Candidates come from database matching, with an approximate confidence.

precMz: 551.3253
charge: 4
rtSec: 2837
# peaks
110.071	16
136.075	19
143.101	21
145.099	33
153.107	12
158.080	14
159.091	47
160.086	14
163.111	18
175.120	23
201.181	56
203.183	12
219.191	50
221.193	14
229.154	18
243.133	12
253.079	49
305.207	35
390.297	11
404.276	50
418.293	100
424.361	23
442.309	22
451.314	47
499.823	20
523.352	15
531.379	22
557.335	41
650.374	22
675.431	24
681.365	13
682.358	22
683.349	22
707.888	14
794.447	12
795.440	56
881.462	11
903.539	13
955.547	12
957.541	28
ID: (+304.21)-LLSGLDWDDK(+304.21)K(+304.21)
Confidence in the match: 0.99
Other possibilities: n/a
Elemental formula: C79[13C]21H164N23[15N]3O28; Error: -4.7 ppm; Share of listed intensity explained: 36%; Bond coverage: 9 of 10; Protein: Beta-1,3-glucan-binding protein (P81182); Residues: 922-932; Residues whose order the peaks leave open: S3-G4
Peak annotations: y1 451.31 | y2 2+ 442.31 | y3 2+ 499.82 | y4 2+ 557.34 | y5 2+ 650.37 | y6 2+ 707.89 | b1 418.29 | b2 531.38 | b4 675.43 | b6 903.54 | a1 390.30 | Imm-W 159.09

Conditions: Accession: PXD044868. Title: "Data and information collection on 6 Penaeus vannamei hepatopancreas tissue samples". Sample: Penaeus vannamei. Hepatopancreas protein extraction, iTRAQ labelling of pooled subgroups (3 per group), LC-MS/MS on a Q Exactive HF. Recorded for this sample: material: hepatopancreas; treatment: white spot syndrome virus infection; time: 12 h post infection. Enzyme: trypsin. The experiment used Q Exactive HF as its mass spectrometer.